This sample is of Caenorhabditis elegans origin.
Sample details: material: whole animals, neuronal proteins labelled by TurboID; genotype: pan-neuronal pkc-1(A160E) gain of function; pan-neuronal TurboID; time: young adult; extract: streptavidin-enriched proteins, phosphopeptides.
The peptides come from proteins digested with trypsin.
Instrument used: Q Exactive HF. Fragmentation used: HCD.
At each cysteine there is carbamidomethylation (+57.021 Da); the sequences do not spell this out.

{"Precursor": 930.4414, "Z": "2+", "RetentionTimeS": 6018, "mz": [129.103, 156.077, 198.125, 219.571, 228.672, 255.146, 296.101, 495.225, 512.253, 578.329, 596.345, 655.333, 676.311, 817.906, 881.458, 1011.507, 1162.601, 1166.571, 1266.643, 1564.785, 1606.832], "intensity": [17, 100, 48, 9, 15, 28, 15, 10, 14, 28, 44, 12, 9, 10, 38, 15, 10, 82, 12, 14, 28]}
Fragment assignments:
y1 156.08
y2 255.15
y4 512.25
y10 1166.57
y14 1564.79
b2 296.10
y4-NH3 495.23
b2-H3PO4 198.13
b6-H3PO4 596.35
b6-H2O 676.31
b15-H3PO4 1606.83
precursor-H3PO4^2 881.46
int. PTDLLD 655.33
Best hit: KS[Phospho]PTTVPTDLLDQEVH (confidence 90%)
Mods: phosphorylation on S2
Mass error: -1.7 ppm
Bond coverage: 5 of 15
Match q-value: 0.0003
Taxon: Caenorhabditis elegans
Measured neutral mass: 1858.868 Da